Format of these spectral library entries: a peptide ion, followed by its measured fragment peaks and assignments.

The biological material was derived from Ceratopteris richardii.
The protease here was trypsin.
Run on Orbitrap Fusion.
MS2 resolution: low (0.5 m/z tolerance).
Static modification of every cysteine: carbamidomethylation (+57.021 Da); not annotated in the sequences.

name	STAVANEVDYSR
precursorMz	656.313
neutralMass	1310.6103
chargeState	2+
#,mz,Height,label
1,638.21,100,
2,646.95,90,prec-H2O 2+
3,647.74,83,
4,953.35,79,y8
5,639.29,71,
6,954.37,64,
7,882.44,54,y7
8,540.22,54,y4
9,883.29,34,y7 isotope
10,868.33,33,
11,562.24,28,y10 2+
12,997.35,26,
13,768.33,25,y6
14,869.29,25,
15,673.34,24,b7
16,242.13,22,b3-H2O
17,425.11,21,y3
18,1096.66,19,
19,526.27,17,b6-H2O
20,359.14,16,b4
21,466.13,15,
22,544.35,15,b6
23,636.97,15,
24,755.20,13,
25,632.77,13,
26,412.14,13,b5-H2O
27,767.36,13,
28,1053.43,13,
29,430.22,12,b5
30,1052.47,12,y9
31,527.26,12,
32,640.31,12,
33,562.95,12,
34,1124.48,12,
35,331.27,12,a4
36,998.36,11,
37,259.92,11,
38,1123.54,11,y10
39,936.37,11,y8-NH3
40,550.18,10,
ID confidence: near certain

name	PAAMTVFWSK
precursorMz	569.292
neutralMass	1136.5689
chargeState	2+
#,mz,Height,label
1,559.94,100,prec-H2O 2+
2,969.44,96,y8
3,551.20,75,
4,560.69,69,
5,767.40,44,y6
6,970.45,42,y8 isotope
7,898.46,41,y7
8,768.33,27,y6 isotope
9,722.48,24,
10,716.74,24,
11,666.39,21,y5
12,894.39,20,
13,240.04,19,b3
14,1040.55,18,y9
15,557.27,17,
16,1041.54,17,
17,548.43,17,
18,895.49,17,
19,682.68,17,
20,724.39,16,
21,272.10,15,
22,553.35,14,b6-H2O
23,717.46,14,
24,688.85,14,
25,539.79,13,
26,672.63,13,
27,683.49,12,
28,473.37,12,
29,234.16,12,y2
30,738.36,11,
31,547.07,11,
32,532.24,11,
33,552.40,10,
34,371.10,10,b4
35,169.16,10,b2
36,420.27,10,y3
37,343.27,9,a4
38,556.54,9,
39,561.55,9,
40,523.71,9,
ID confidence: near certain

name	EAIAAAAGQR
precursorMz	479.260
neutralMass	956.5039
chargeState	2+
#,mz,Height,label
1,470.47,100,prec-H2O 2+
2,354.30,71,
3,502.24,36,y5
4,472.94,33,
5,438.13,31,b5-H2O
6,431.20,30,y4
7,644.27,29,y7
8,360.10,26,y3
9,707.37,24,
10,573.28,22,y6
11,617.39,21,
12,467.03,20,
13,509.18,18,b6-H2O
14,580.25,13,b7-H2O
15,461.86,13,
16,645.26,13,y7 isotope
17,367.15,13,b4-H2O
18,598.30,12,b7
19,397.88,12,
20,503.18,10,y5 isotope
21,471.30,10,
22,772.30,10,
23,708.35,10,
24,618.31,9,
25,469.66,8,
26,456.29,8,b5
27,574.28,7,y6 isotope
28,379.11,7,y8 2+
29,458.80,7,
30,223.07,7,
31,581.28,7,
32,757.36,7,y8
33,468.07,7,
34,432.23,6,y4 isotope
35,439.10,6,b5-H2O isotope
36,631.78,6,
37,314.19,6,b3
38,497.29,6,
39,527.31,6,b6
40,510.23,6,
ID confidence: near certain